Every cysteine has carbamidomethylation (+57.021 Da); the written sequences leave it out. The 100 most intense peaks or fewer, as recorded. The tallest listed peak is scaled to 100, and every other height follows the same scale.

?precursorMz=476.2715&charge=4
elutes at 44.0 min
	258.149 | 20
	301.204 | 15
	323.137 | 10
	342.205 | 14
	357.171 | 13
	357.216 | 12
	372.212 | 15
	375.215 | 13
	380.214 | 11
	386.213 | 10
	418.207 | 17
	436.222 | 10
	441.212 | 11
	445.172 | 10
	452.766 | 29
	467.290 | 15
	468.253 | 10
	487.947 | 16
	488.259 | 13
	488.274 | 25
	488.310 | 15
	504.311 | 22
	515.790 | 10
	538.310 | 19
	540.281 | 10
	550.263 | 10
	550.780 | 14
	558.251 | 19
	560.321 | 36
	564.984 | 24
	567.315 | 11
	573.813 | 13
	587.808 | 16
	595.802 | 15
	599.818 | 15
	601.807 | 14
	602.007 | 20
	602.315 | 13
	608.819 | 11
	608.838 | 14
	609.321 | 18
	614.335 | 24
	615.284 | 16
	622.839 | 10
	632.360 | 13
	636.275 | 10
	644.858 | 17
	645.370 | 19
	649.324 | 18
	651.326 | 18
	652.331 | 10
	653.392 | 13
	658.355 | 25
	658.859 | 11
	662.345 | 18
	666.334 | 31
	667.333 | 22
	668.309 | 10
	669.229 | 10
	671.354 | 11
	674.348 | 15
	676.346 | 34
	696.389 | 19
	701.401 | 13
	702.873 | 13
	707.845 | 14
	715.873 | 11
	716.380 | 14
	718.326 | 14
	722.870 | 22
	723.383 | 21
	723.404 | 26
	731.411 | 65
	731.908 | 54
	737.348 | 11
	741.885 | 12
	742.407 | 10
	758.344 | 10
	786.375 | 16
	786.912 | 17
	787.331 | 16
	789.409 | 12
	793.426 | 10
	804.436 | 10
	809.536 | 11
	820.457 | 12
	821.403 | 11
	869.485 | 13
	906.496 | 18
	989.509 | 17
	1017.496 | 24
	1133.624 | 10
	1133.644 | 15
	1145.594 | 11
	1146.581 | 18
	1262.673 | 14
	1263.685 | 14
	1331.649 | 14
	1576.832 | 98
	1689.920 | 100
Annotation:
1689.920: y14
1576.832: y13
731.411: y12++
731.908: y12++ 13C
906.496: y7
487.947: y12+++
488.310: y4
342.205: ILD internal
1263.685: y10 13C
1262.673: y10
869.485: b15-H2O++
357.216: y3-H2O
380.214: y6++
567.315: y9++
742.407: y6-NH3
622.839: y10-H2O++
1133.624: y9
Possible identities: {"VILDAKENIFRDIEVK": 0.99}
PTMs: none
Chemical formula: C86H144N22O26
Precursor error: -2.8 ppm
Intensity explained: 27%
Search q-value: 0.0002

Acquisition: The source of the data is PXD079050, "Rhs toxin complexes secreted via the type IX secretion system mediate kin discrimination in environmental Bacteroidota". Derived from Chryseobacterium nematophagum. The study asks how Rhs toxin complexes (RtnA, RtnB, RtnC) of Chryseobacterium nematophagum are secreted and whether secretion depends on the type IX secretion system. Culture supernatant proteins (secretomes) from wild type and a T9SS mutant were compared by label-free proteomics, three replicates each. Experimental condition: material: culture supernatant (secreted proteins); genotype: wild type; time: overnight culture; extract: TCA precipitation. Digestion of the proteins employed trypsin. Source instrument: timsTOF HT.